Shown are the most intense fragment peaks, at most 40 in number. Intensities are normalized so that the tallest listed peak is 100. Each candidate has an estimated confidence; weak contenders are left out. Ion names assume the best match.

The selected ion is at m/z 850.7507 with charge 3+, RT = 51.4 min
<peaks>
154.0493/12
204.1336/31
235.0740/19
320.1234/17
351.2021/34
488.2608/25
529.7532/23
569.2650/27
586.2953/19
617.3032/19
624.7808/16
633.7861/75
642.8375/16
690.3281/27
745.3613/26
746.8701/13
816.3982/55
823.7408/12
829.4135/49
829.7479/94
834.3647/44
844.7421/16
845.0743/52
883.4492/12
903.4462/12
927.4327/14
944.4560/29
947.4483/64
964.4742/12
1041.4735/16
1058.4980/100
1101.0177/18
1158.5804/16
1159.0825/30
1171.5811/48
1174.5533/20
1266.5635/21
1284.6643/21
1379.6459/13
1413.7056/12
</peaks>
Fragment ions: 1058.4980: y9, 829.7479: parent-CH4SO^3 13C, 633.7861: b11^2, 947.4483: b9, 816.3982: y7, 845.0743: parent-NH3^3, 829.4135: parent-CH4SO^3, 1171.5811: y10, 834.3647: b8, 351.2021: y3, 204.1336: y2, 1159.0825: y20^2 13C, 944.4560: y8, 690.3281: b12^2, 569.2650: b10^2, 745.3613: y6, 488.2608: y4, 529.7532: y9^2, 1266.5635: b11, 1284.6643: y11, 235.0740: b2, 617.3032: y5, 586.2953: y10^2, 320.1234: W[+3.9949]E internal, 1158.5804: y20^2, 624.7808: b11-H2O^2, 642.8375: y11^2, 1041.4735: y9-NH3, 844.7421: parent-H2O^3, 927.4327: y8-NH3, 1379.6459: b12, 746.8701: b13^2, 883.4492: b9-CH4SO, 964.4742: y16-NH3^2, 903.4462: b16^2, 1413.7056: y12
Candidate peptides: {"SM[+15.9949]GGKEDLIW[+3.9949]ELLNQAQEHFGK": "90%"}
Monoisotopic mass: 2549.2220 Da
From protein: Serotransferrin (TF, P02787)
Organism: Homo sapiens
Measured neutral mass: 2549.230 Da
Residues the ladder does not order: S1-M2, G3-L8, G21-K22

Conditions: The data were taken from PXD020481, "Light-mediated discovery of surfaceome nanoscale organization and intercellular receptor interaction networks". Experimental condition: organism: Homo sapiens; material: purified holo-transferrin coupled to thiorhodamine singlet oxygen generator; biocytin-hydrazide: none; method: nanoLC reversed phase C18, Orbitrap Fusion Lumos, data-dependent acquisition. Peptides were produced with trypsin as the protease. Fragmentation by HCD.